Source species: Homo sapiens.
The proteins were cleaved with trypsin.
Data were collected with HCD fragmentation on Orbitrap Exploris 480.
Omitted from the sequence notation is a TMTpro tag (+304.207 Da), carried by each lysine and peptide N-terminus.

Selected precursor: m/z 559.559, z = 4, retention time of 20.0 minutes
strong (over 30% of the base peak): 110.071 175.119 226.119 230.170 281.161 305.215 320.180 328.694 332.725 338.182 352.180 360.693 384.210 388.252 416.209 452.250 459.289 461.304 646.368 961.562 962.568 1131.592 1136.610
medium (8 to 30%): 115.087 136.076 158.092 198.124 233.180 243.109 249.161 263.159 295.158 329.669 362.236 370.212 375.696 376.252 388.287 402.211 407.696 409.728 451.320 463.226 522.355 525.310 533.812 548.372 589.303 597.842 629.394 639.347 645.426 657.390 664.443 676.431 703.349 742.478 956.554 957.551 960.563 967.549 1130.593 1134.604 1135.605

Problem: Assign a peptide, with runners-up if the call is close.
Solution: M[Oxidation]HNQIPQVTSDGKR (99%)

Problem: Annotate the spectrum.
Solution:
ion	m/z
y9^2	646.37
b3^2	352.18
imm H	110.07
b4^2	416.21
whole tag	305.22
y1	175.12
b1	452.25
y3^2	332.73
b2-CH4SO	525.31
b2^2	295.16
y7^2	533.81
b2	589.30
y8^2	597.84
y3	664.44
b4-NH3^2	407.70
y1-NH3	158.09
y6	967.55
b3	703.35

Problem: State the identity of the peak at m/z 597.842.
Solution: Ion y8^2 is the peak at m/z 597.842: the last 8 residues (QVTSDGKR), charge 2+.